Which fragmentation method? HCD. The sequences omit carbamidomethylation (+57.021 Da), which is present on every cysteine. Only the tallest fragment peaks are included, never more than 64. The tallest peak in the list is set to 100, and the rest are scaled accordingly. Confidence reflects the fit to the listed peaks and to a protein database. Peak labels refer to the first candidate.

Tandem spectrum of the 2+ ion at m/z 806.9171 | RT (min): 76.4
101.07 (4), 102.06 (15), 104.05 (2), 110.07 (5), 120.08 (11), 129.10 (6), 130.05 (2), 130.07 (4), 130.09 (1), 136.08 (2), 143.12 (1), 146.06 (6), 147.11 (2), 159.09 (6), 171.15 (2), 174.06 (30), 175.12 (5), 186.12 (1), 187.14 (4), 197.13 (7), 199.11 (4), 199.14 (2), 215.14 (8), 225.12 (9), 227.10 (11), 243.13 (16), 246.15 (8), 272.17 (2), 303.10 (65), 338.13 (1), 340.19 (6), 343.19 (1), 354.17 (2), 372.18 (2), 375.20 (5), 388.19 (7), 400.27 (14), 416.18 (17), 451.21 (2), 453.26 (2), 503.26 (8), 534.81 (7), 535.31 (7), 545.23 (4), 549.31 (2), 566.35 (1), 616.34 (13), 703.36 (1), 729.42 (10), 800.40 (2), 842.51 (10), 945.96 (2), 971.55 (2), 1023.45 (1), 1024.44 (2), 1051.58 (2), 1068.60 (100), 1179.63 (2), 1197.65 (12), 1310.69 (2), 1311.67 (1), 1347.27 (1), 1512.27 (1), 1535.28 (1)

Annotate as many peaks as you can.
175.12 y1
246.15 y2
375.20 y3
503.26 y4
616.34 y5
729.42 y6
842.51 y7
971.55 y8
1068.60 y9
534.81 y9^2
1197.65 y10
174.06 b1
303.10 b2
416.18 b3
545.23 b4
1051.58 y9-NH3
1179.63 y10-H2O
146.06 a1
388.19 a3
199.11 EP-CO internal
215.14 EL-CO internal
225.12 EL-H2O internal
227.10 EP internal
243.13 EL internal
340.19 LEP internal
354.17 ELE-H2O internal
372.18 ELE internal
566.35 PELLL internal
101.07 immonium Q
102.06 immonium E
104.05 immonium M

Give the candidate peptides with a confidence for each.
(ac)-MELEPELLLQEAR
Conf.: high
Alternative assignments: nothing close

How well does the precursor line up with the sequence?
The expected m/z is 806.9162, making the error +1.1 ppm.